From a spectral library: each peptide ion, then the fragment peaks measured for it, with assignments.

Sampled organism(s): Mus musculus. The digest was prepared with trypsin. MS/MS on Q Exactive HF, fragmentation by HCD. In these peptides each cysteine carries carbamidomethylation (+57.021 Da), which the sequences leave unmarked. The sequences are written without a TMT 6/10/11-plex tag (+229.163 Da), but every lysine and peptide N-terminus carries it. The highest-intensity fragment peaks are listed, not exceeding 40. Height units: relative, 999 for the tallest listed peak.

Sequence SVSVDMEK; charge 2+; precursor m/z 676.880
101.071	54	?
102.055	59	immonium E
110.072	240	?
136.076	104	?
158.092	46	?
173.150	68	?
175.119	163	?
175.156	47	?
176.160	56	?
186.153	72	?
188.160	80	?
230.170	999	tag ion
248.181	65	?
289.207	103	a1+
301.889	56	?
303.178	55	?
317.202	347	b1+
376.276	406	y1+
388.276	116	a2+
415.286	49	?
416.271	169	b2+
473.328	61	?
475.345	60	?
503.303	239	b3+
505.318	98	y2+
533.276	49	?
574.377	54	a4+
602.371	77	b4+
636.359	304	y3+
717.398	394	b5+
751.385	148	y4+
848.439	69	b6+
850.454	62	y5+
937.486	157	y6+
977.481	100	b7+
1036.554	70	y7+
1123.586	65	?
1194.624	61	?
1195.623	184	?
1197.633	152	?
Match confidence: very high

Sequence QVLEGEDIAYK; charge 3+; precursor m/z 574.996
102.055	208	immonium E
110.072	82	?
120.081	55	?
136.076	275	immonium Y
141.102	49	?
159.076	101	int. EG-CO
169.097	80	?
175.119	84	?
187.071	230	int. EG
201.123	162	?
207.113	57	?
227.066	52	int. ED-H2O
230.170	587	tag ion
245.077	70	int. ED
248.181	60	?
273.212	52	?
298.103	66	?
301.884	63	?
302.098	119	int. GED
330.234	98	a1+
358.228	539	b1+
365.169	112	?
376.275	922	y1+
429.302	116	a2+
457.297	740	b2+
507.316	59	?
539.339	999	y2+
542.386	56	a3+
570.381	562	b3+
610.376	794	y3+
622.343	61	?
671.429	80	a4+
699.424	496	b4+
723.460	61	y4+
756.445	229	b5+
762.365	55	?
857.493	59	a6+
885.487	120	b6+
982.504	49	b7-H2O+
1000.514	883	b7+
Match confidence: very high